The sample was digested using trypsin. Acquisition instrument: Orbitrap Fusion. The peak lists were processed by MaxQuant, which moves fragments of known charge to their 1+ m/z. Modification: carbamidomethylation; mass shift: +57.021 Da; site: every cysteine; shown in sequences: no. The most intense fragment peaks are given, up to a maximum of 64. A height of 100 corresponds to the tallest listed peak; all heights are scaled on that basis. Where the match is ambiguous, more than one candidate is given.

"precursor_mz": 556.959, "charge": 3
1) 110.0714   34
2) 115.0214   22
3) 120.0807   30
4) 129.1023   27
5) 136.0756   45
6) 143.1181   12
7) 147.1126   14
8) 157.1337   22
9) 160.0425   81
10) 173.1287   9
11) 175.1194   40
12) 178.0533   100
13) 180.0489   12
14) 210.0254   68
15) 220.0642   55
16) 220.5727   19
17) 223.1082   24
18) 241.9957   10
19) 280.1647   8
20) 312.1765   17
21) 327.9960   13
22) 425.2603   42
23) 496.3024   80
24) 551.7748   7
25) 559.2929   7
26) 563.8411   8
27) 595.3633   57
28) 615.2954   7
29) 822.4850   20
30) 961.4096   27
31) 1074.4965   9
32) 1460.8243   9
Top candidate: VTYHNMTGGIVALHR
Confidence: high
Runners-up: none in contention
Modified residues: none; Formula: C73H117N23O20S; Backbone bonds with an ion: 8 of 14; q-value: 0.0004; Residues whose order the peaks leave open: V1-N5, M6-T7
Assigned peaks:
- y1, 175.12
- y2, 312.18
- y3, 425.26
- y4, 496.30
- y5, 595.36
- y8, 822.49
- b5, 615.30
- b9, 961.41
- b10, 1074.50
- a2, 173.13
- imm. H, 110.07
- imm. Y, 136.08